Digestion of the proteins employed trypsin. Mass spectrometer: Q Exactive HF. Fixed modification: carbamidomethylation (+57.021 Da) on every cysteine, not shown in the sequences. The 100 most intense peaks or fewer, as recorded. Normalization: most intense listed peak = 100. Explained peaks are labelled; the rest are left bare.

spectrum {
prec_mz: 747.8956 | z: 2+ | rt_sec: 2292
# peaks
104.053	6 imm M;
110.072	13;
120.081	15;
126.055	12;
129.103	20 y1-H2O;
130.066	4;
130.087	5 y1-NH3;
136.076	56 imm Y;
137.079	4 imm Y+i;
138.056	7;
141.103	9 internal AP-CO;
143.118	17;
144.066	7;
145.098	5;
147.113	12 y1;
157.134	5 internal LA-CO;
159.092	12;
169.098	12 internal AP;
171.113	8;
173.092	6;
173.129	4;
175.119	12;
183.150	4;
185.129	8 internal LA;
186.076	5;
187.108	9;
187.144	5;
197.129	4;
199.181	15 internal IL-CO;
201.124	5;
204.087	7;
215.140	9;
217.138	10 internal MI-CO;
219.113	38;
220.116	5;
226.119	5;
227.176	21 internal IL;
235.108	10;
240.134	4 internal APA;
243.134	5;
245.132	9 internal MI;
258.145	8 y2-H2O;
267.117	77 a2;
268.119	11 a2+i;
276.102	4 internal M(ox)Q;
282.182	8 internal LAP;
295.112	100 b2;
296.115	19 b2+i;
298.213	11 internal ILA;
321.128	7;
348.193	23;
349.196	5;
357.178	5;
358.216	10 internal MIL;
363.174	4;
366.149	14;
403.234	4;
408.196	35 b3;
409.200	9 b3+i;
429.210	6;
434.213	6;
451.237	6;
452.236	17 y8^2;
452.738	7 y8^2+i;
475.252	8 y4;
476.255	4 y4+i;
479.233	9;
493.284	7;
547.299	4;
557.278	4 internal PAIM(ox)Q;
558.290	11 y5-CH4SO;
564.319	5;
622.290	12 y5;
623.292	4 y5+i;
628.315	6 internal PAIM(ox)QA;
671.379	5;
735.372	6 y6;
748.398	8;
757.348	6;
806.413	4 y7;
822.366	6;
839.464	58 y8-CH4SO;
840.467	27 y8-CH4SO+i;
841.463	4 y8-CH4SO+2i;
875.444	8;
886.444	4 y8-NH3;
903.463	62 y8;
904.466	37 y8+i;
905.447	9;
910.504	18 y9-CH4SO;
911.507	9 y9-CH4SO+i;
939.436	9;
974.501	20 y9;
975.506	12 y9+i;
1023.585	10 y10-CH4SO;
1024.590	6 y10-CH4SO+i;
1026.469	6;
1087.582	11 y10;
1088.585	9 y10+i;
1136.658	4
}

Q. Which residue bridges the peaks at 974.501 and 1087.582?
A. Gap 113.081: leucine or isoleucine (L/I), residue mass 113.084.

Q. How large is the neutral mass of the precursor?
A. M = (m/z − 1.00728) × 2 = 1493.777 Da.

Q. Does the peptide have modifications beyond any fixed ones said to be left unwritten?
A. Yes - oxidation on M9.

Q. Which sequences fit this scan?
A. YMILAPAIM(ox)QAEK
Probability: 0.99